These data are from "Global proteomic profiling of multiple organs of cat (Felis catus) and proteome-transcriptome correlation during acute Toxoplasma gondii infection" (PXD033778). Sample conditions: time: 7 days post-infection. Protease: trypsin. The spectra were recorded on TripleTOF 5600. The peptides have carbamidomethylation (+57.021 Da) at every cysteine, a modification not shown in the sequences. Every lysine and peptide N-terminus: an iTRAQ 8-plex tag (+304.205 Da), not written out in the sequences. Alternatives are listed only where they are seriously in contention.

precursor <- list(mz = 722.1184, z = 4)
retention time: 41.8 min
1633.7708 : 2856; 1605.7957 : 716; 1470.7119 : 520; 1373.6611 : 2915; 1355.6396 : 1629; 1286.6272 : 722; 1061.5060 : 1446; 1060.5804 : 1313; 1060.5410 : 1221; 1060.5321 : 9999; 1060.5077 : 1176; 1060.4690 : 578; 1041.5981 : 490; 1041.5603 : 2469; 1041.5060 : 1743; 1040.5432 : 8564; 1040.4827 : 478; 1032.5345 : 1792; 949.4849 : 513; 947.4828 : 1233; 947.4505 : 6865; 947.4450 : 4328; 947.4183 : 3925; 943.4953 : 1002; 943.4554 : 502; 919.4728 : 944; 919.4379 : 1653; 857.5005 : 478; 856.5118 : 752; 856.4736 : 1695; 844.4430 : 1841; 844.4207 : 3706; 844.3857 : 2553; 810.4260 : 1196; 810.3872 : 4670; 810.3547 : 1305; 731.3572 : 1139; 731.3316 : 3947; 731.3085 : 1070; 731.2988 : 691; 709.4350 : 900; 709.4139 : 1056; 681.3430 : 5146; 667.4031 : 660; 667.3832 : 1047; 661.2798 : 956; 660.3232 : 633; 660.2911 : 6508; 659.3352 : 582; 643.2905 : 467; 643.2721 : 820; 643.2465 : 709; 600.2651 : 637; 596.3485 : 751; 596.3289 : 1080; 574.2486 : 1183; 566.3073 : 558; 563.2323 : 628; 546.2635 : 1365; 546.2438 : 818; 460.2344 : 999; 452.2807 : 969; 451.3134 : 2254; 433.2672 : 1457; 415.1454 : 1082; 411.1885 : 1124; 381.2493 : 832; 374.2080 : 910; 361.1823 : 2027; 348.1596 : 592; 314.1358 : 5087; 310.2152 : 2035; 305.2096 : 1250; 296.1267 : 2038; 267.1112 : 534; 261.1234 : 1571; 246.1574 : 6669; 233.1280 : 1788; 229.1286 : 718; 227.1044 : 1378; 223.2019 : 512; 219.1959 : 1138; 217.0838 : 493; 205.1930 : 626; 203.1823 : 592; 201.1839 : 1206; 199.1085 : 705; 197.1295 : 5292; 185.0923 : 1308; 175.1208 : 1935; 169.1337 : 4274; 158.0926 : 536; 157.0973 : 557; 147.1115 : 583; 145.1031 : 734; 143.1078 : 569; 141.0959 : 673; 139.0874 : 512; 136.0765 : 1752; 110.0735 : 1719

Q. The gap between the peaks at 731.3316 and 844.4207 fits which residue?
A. Observed 113.0891, residue mass 113.0841, matched to leucine or isoleucine (L/I).

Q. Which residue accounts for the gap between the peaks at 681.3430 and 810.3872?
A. The gap equals 129.0442 and corresponds to glutamate (E), which has a residue mass of 129.0426.

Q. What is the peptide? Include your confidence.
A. FNDEHIPESPYLVPVIAPSDDAR
Estimated confidence: high, 99%
Runners-up: none close

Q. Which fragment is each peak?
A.
  175.1208 y1 +R
  246.1574 y2 +A
  361.1823 y3 +D
  563.2323 y5 +SD
  660.2911 y6 +P
  731.3316 y7 +A
  844.4207 y8 +I
  943.4953 y9 +V
  1040.5432 y10 +P
  452.2807 b1 +F
  681.3430 b3 +ND
  810.3872 b4 +E
  947.4505 b5 +H
  1060.5321 b6 +I
  1286.6272 b8 +PE
  1373.6611 b9 +S
  1470.7119 b10 +P
  1633.7708 b11 +Y
  158.0926 y1-NH3
  229.1286 y2-NH3
  643.2721 y6-NH3
  1355.6396 b9-H2O
  1032.5345 a6
  157.0973 SP-CO internal
  169.1337 VP-CO internal
  185.0923 SP internal
  197.1295 VP internal
  199.1085 PE-CO internal
  227.1044 PE internal
  233.1280 PY-CO internal
  261.1234 PY internal
  314.1358 PES internal
  374.2080 PYL internal
  381.2493 PVIA internal
  411.1885 PESP internal
  415.1454 PSDD internal
  574.2486 PESPY internal
  110.0735 H immonium
  136.0765 Y immonium
  305.2096 intact tag

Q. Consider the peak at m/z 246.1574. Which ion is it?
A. The peak at m/z 246.1574 is assigned to y2, which represents the last 2 residues (AR), charge 1+.